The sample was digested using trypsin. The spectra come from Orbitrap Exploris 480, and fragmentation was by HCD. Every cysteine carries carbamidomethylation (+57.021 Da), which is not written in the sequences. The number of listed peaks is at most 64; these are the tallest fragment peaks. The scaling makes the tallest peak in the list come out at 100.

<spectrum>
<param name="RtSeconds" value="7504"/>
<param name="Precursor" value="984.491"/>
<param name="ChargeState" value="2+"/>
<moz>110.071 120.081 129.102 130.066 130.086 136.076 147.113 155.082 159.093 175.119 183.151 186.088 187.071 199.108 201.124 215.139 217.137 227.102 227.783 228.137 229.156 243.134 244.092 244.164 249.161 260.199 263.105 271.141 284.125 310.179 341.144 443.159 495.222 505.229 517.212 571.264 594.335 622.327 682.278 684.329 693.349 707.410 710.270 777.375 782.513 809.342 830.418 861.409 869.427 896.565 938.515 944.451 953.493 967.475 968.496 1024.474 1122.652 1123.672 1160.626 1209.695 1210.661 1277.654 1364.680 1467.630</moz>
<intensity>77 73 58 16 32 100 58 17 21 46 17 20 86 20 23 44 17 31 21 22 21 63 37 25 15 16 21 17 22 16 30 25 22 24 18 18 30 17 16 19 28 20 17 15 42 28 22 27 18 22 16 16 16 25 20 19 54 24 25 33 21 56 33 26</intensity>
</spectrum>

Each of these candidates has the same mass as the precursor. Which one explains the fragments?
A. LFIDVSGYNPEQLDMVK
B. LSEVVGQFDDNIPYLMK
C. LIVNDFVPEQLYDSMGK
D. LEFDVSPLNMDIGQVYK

The answer is D. Tally of matched b and y ions: 1 for A, 2 for B, 1 for C and 7 for D.

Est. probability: 99%
Annotation: imm Y 136.076; imm F 120.081; b_2+ 243.134; y_1-H2O+ 129.102; y_1+ 147.113; y_11+ 1277.654; a_2+ 215.139; y_12+ 1364.680; y_1-NH3+ 130.086; b_4+ 505.229; y_6+ 707.410; y_2+ 310.179